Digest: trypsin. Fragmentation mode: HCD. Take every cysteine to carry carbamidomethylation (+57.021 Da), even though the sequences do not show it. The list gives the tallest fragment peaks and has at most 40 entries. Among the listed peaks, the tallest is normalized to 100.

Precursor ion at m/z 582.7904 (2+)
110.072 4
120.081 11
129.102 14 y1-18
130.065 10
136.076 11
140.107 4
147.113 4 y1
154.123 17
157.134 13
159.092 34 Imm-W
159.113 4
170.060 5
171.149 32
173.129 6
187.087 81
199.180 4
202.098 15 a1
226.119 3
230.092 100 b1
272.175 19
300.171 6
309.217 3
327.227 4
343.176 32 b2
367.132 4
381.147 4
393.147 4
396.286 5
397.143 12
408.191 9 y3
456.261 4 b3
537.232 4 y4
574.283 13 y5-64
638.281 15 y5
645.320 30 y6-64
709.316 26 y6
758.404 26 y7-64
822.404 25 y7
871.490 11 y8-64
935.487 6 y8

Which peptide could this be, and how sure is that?
[+43.0058]-WIIATENM[+15.9949]K (90%)

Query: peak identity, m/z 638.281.
The ion y5 accounts for m/z 638.281: the last 5 residues (TENMK), charge 1+.

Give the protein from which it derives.
Large ribosomal subunit protein uL2m (Mrpl2, Q9D773), residues 151 to 159.

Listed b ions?
b1, b2 and b3.